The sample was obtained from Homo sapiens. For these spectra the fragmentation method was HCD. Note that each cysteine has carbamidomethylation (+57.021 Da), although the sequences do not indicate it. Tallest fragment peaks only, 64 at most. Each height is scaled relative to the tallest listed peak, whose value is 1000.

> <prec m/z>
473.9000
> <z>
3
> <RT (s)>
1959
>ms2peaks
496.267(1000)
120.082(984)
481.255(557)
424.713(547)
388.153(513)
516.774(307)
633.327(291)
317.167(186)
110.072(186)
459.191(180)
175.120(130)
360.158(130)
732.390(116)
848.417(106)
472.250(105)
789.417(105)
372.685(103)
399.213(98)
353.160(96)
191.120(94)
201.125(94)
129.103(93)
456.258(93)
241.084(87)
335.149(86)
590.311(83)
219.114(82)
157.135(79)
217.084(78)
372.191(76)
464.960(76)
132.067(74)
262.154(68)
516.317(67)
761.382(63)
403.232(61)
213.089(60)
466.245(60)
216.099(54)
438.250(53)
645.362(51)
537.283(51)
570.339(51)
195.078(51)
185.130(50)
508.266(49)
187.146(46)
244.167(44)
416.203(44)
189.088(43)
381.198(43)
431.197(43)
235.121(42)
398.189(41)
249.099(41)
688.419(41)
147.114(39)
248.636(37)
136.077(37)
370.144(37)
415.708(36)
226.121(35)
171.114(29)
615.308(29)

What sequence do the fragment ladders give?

Precursor m/z 473.9000 at 3+ works out to 1418.678 Da neutral mass.

From a start of water plus a proton (19.018), the y ions read from the C-terminal end:
y1 175.120: +156.102 = R
y2 262.154: +87.034 = S
y3 399.213: +137.059 = H
y4 496.267: +97.054 = P
y5 633.327: +137.060 = H
y6 761.382: +128.055 = Q
y7 848.417: +87.035 = S
From the last y ion up to MH+: 571.27 = an unresolved gap

b ladder, starting at 1.007 for a proton, read from the N-terminus:
b? 241.084: +240.077 = an unresolved gap
b? 388.153: +147.069 = F
b? 459.191: +71.038 = A

b 459.191 plus y 848.417 differs from the neutral mass plus two protons by 113.08 = L/I

Sequence with mass gaps: <240.077>FALSQHPHSR. Read L as L or I.

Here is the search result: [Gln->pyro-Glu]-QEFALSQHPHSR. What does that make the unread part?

- [Gln->pyro-Glu]-QE: calculated 240.075, observed 240.077
Total: 1418.669 Da calculated, 1418.678 Da from the precursor.

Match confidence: firm
Labelled peaks: y(1) at 175.120; y(2) at 262.154; y(3) at 399.213; y(4) at 496.267; y(4)(2+) at 248.636; y(5) at 633.327; y(5)(2+) at 317.167; y(6) at 761.382; y(6)(2+) at 381.198; y(7) at 848.417; y(7)(2+) at 424.713; y(8)(2+) at 481.255; y(9)(2+) at 516.774; y(10)(2+) at 590.311; b(2) at 241.084; b(3) at 388.153; b(4) at 459.191; y(6)-H2O(2+) at 372.191; y(6)-NH3(2+) at 372.685; y(7)-H2O(2+) at 415.708; y(7)-NH3(2+) at 416.203; y(8)-H2O(2+) at 472.250; y(9)-NH3(2+) at 508.266; b(3)-H2O at 370.144; a(2) at 213.089; a(3) at 360.158; a(4) at 431.197; AL-CO internal at 157.135; AL internal at 185.130; FA-CO internal at 191.120; LS internal at 201.125; SQ internal at 216.099; FA internal at 219.114; HP internal at 235.121; SQH-H2O internal at 335.149; SQH internal at 353.160; LSQH internal at 466.245; immonium H at 110.072; immonium F at 120.082